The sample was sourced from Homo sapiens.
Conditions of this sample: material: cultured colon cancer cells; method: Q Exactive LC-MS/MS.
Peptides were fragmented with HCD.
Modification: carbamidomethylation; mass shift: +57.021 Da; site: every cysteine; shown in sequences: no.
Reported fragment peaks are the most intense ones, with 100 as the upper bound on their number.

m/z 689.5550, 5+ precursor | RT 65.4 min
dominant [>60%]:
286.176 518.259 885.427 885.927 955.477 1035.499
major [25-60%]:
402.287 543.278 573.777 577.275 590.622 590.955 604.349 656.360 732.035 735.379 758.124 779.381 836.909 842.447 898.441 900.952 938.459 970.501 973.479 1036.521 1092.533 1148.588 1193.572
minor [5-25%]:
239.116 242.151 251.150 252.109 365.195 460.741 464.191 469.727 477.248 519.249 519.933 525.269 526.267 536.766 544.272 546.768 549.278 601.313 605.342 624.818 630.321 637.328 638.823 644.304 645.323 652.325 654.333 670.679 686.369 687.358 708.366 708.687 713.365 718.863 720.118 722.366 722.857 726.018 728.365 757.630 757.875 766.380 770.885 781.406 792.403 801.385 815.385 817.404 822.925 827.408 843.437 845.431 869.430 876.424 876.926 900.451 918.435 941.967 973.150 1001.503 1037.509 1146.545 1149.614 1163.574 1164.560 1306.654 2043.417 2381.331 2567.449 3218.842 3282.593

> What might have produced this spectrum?
TALLQPHDRIMGLDLPDGGHLTHGYMSDVKR (confident)

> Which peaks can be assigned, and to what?
  402.287 y3
  604.349 y5
  735.379 y6
  898.441 y7
  955.477 y8
  1092.533 y9
  546.768 y9^2
  1193.572 y10
  1306.654 y11
  722.366 y12^2
  779.381 y14^2
  519.933 y14^3
  836.909 y15^2
  885.427 y16^2
  590.622 y16^3
  941.967 y17^2
  973.150 y26^3
  286.176 b3
  781.406 b14^2
  713.365 b20^3
  938.459 y8-17
  469.727 y8-17^2
  645.323 y11-17^2
  770.885 y14-17^2
  876.424 y16-18^2
  876.926 y16-17^2
  630.321 b11-17^2
  1148.588 parent^3
  252.109 int(GGH)
  365.195 int(GGHL)
  464.191 int(PDGGH)
  577.275 int(PDGGHL)
  590.955 y16^3 13C
  885.927 y16^2 13C
  973.479 y26^3 13C

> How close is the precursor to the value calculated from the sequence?
The deviation from the calculated m/z of 689.5520 is +4.3 ppm.

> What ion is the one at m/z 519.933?
Assignment for m/z 519.933: y14^3, i.e. the last 14 residues (GGHLTHGYMSDVKR), charge 3+.

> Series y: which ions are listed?
y3, y5, y6, y7, y8, y9, y10, y11, y12, y14, y15, y16, y17 and y26.

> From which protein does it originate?
Serine hydroxymethyltransferase, mitochondrial (SHMT2, P34897), residues 152 to 182.